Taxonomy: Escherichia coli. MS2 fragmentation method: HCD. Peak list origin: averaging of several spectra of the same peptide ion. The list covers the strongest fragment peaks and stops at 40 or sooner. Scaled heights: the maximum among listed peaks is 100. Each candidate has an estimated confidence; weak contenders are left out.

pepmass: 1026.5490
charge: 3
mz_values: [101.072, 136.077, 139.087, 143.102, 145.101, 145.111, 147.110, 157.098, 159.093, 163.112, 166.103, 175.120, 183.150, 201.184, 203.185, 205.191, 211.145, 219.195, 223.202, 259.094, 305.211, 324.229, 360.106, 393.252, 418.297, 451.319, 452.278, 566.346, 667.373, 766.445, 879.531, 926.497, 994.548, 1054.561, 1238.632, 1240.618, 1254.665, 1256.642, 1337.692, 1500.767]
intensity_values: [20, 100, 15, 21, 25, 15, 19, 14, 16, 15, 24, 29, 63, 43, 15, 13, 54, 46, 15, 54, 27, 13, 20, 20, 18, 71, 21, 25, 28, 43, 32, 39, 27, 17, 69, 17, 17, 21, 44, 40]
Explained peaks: 451.319 y1 +K(itraq8) | 566.346 y2 +D | 926.497 y5 +SC(cam)L | 1054.561 y6 +Q | 1254.665 y8 +SL | 452.278 b1 +(itraq8)-F | 667.373 b3 +SQ | 766.445 b4 +V | 879.531 b5 +I | 994.548 b6 +D | 1238.632 b8 +ED | 1337.692 b9 +V | 1500.767 b10 +Y | 183.150 int. PI-CO | 211.145 int. PI | 324.229 int. PIL | 360.106 int. DED | 101.072 imm Q | 136.077 imm Y | 305.211 tag ion
Sequence: (itraq8)-FSQVIDEDVYPILSLQSC(cam)LDK(itraq8) - confident, 99%
Modified residues: an iTRAQ 8-plex tag on the N-terminus, carbamidomethylation on C18 and an iTRAQ 8-plex tag on K21
Taxon: Escherichia coli
Residues whose order the peaks leave open: S2-Q3, E7-D8, P11-L13, S14-L15, S17-L19